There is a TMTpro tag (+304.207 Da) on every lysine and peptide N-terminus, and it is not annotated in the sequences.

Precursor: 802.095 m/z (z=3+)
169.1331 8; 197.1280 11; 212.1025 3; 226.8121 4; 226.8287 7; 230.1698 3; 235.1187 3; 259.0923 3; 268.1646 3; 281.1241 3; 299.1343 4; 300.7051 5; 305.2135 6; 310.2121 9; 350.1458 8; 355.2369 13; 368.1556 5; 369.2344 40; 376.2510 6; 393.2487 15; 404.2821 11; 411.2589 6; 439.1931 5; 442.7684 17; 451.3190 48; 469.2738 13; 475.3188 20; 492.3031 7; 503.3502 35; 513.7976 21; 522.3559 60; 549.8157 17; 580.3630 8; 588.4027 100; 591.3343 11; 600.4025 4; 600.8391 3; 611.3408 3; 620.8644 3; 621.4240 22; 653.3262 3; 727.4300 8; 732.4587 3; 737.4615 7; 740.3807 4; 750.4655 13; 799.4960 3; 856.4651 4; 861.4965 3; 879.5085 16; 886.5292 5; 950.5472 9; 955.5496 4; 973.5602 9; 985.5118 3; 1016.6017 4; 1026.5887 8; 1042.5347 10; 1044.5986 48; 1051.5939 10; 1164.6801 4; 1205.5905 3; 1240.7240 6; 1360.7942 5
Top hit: VVPHFVDTYGEEFEK (99%)
Mods: only the fixed ones | Elemental formula: C100[13C]14H168N20[15N]4O32 | Theoretical neutral mass: 2403.2608 Da | Backbone bonds with an ion: 14 of 14 | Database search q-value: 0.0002 | Taxon: Bdellovibrio bacteriovorus | Observed mass: 2403.263 Da
Fragment annotation: 305.2135 cleaved tag | 369.2344 b4²⁺ | 404.2821 b1 | 442.7684 b5²⁺ | 451.3190 y1 | 492.3031 b6²⁺ | 503.3502 b2 | 549.8157 b7²⁺ | 580.3630 y2 | 591.3343 b8-H2O²⁺ | 600.4025 b3 | 727.4300 y3 | 737.4615 b4 | 856.4651 y4 | 985.5118 y5 | 1042.5347 y6 | 1205.5905 y7

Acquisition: The biological material was derived from Bdellovibrio bacteriovorus HD100. Experimental condition: strain: HD100 and K-12 MG1655; material: cell pellet; genotype: wild type; medium: Ca/HEPES buffer. The proteins underwent trypsin digestion. The instrument used was Orbitrap Fusion Lumos.